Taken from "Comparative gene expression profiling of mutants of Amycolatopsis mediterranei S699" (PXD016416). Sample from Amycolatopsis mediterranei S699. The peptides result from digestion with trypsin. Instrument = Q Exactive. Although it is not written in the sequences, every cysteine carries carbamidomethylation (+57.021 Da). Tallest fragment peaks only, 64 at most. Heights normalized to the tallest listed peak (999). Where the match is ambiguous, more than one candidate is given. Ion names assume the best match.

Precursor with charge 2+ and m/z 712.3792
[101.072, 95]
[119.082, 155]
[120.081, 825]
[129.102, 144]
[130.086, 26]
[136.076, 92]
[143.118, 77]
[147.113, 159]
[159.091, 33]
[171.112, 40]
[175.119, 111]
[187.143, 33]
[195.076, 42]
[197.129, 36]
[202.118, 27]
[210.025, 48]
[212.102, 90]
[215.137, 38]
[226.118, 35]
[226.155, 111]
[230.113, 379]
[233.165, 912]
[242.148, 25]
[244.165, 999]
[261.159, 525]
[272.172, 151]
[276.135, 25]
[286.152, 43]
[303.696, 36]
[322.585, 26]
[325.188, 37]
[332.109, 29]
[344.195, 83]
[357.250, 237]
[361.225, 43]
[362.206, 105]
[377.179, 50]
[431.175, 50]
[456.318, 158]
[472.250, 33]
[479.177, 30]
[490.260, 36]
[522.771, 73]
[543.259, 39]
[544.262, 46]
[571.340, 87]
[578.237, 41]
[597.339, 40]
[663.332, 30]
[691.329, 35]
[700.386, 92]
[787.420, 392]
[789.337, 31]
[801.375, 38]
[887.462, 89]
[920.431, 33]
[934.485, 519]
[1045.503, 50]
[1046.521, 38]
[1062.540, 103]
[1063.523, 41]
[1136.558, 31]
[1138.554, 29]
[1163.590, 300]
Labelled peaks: 147.11 [y1 +K] | 244.17 [y2 +P] | 357.25 [y3 +L] | 456.32 [y4 +V] | 571.34 [y5 +D] | 700.39 [y6 +E] | 787.42 [y7 +S] | 934.49 [y8 +F] | 1062.54 [y9 +Q] | 1163.59 [y10 +T] | 261.16 [b2 +FL] | 362.21 [b3 +T] | 490.26 [b4 +Q] | 129.10 [y1-H2O] | 130.09 [y1-NH3] | 226.16 [y2-H2O] | 522.77 [y9-H2O++] | 344.20 [b3-H2O] | 472.25 [b4-H2O] | 233.17 [a2] | 187.14 [internal LT-CO] | 197.13 [internal LT-H2O] | 202.12 [internal TQ-CO] | 212.10 [internal TQ-H2O] | 215.14 [internal LT] | 230.11 [internal TQ] | 276.14 [internal QF] | 332.11 [internal SED] | 377.18 [internal TQF] | 431.18 [internal SEDV] | 479.18 [internal FSED] | 101.07 [Q immonium] | 120.08 [F immonium]
Top candidate: FLTQFSEDVLPK
Chance of being right: 0.99
Modified residues: none
Formula: C67H102N14O20
Calculated mass: 1422.7395 Da
Precursor error: +3.1 ppm
Matched intensity: 81%
Bond coverage: 10 of 11
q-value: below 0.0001
From protein: F420-dependent glucose-6-phosphate dehydrogenase (fgd, A0A9R0NWI9)
Location: 317-328
Organism: Amycolatopsis mediterranei
Order taken from the database: F1-L2